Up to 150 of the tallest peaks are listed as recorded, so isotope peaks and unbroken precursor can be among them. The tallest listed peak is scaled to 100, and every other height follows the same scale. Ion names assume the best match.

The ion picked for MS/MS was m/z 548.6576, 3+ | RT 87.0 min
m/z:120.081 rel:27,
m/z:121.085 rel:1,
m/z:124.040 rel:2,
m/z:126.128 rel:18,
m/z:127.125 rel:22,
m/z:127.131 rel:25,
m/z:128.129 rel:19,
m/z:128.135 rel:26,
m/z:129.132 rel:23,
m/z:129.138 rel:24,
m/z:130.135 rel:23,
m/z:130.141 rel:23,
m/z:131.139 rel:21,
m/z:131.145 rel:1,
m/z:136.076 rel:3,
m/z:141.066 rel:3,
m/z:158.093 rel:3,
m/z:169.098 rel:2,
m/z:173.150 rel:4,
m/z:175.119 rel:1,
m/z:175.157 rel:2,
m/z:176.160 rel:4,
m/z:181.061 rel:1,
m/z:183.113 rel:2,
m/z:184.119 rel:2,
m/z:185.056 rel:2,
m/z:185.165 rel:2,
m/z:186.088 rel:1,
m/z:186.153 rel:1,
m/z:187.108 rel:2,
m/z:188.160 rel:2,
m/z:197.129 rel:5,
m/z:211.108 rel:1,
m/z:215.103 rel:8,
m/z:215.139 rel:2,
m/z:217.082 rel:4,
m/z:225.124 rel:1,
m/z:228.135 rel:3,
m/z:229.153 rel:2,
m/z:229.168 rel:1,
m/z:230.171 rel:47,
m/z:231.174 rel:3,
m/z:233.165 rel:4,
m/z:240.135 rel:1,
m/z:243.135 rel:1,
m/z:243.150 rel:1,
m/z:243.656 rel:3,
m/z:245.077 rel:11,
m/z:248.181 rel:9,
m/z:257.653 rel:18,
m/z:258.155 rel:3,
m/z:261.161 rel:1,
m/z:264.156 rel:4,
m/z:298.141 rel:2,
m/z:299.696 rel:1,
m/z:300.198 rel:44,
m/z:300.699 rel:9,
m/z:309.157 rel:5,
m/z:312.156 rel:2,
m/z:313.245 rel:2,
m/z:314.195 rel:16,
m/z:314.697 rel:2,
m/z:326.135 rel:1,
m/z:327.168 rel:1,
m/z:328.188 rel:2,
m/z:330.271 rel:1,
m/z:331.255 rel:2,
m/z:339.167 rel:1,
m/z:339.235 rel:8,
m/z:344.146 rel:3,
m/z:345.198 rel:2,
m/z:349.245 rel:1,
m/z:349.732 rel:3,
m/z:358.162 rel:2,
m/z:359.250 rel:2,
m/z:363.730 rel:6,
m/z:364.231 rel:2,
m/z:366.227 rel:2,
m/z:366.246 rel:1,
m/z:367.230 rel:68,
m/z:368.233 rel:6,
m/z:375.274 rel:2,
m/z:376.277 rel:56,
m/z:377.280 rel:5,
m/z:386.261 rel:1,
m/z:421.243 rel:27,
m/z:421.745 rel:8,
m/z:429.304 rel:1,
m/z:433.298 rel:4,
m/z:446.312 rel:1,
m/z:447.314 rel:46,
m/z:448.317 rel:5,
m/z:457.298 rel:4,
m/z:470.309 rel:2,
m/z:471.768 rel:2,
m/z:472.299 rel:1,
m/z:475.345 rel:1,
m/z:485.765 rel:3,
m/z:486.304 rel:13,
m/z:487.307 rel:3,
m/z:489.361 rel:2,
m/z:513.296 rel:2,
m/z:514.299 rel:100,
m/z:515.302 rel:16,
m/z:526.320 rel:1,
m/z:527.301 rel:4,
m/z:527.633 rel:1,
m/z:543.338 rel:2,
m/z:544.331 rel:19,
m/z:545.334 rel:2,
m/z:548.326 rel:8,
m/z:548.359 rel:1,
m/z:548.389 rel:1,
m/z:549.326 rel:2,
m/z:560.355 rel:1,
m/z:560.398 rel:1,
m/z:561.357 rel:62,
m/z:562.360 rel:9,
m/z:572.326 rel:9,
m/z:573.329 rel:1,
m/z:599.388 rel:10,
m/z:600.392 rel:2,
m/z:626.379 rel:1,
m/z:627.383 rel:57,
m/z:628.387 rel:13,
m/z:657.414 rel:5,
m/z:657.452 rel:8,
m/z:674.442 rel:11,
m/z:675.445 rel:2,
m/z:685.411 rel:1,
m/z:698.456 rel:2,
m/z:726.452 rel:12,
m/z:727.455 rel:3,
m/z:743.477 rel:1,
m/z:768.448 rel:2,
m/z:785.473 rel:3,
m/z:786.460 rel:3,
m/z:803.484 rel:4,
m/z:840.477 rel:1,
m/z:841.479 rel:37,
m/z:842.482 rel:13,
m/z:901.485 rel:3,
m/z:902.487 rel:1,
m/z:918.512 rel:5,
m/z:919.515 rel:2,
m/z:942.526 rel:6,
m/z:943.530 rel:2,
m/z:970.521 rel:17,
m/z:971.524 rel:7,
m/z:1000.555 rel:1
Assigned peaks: 514.299 b2, 367.230 b1, 561.357 y3, 627.383 b3, 376.277 y1, 230.171 cleaved tag, 447.314 y2, 841.479 b5, 120.081 F immonium, 421.243 b5²⁺, 128.135 tag reporter, 127.131 tag reporter, 129.138 tag reporter, 129.132 tag reporter, 130.141 tag reporter, 130.135 tag reporter, 127.125 tag reporter, 131.139 tag reporter, 128.129 tag reporter, 544.331 y3-NH3, 126.128 tag reporter, 257.653 b2²⁺, 970.521 b6, 515.302 b2+i, 314.195 b3²⁺, 486.304 a2, 628.387 b3+i, 842.482 b5+i, 726.452 b4, 674.442 y4, 245.077 internal DE, 599.388 a3, 562.360 y3+i, 339.235 a1, 215.103 internal VD, 421.745 b5²⁺+i, 971.524 b6+i, 368.233 b1+i, 363.730 b4²⁺, 942.526 a6, 448.317 y2+i, 377.280 y1+i, 657.414 y4-NH3, 918.512 y6, 233.165 internal FI-CO, 217.082 internal DE-CO, 803.484 y5, 485.765 b6²⁺, 901.485 y6-NH3, 727.455 b4+i, 158.093 internal NA-CO, 786.460 y5-NH3, 785.473 y5-H2O, 231.174 cleaved tag+i, 487.307 a2+i, 258.155 b2²⁺+i, 344.146 internal VDE, 228.135 internal LN, 187.108 internal VD-CO, 675.445 y4+i, 545.334 y3-NH3+i, 314.697 b3²⁺+i, 184.119 b1²⁺, 215.139 internal EL-CO, 698.456 a4, 328.188 internal IVD, 943.530 a6+i, 919.515 y6+i, 364.231 b4²⁺+i, 359.250 y1-NH3, 600.392 a3+i, 358.162 internal DEL, 902.487 y6-NH3+i, 261.161 internal FI, 243.135 internal EL, 186.088 internal NA, 121.085 F immonium+i, 429.304 y2-H2O, 131.145 tag reporter, 326.135 internal VDE-H2O, 225.124 internal EL-H2O, 1000.555 y7-NH3
Best hit: (+229.16)-HFIVDELNAK(+229.16)
How sure: firm
Modifications: a TMT 6/10/11-plex tag on the N-terminus and a TMT 6/10/11-plex tag on K10 | Elemental formula: C70[13C]8H124N16[15N]2O20 | Bond coverage: 9 of 9 | Protein: Beta-soluble NSF attachment protein (Napb, P28663) | Residues: 213-222 | Observed mass: 1642.951 Da

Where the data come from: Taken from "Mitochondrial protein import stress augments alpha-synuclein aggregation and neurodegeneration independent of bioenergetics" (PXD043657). The sample was prepared from Mus musculus. Experimental condition: material: spinal cord, Triton X-100 insoluble fraction; extract: 0.5% Triton X-100 insoluble fraction. enzyme=trypsin. The mass spectrometer used for acquisition was Orbitrap Fusion Lumos.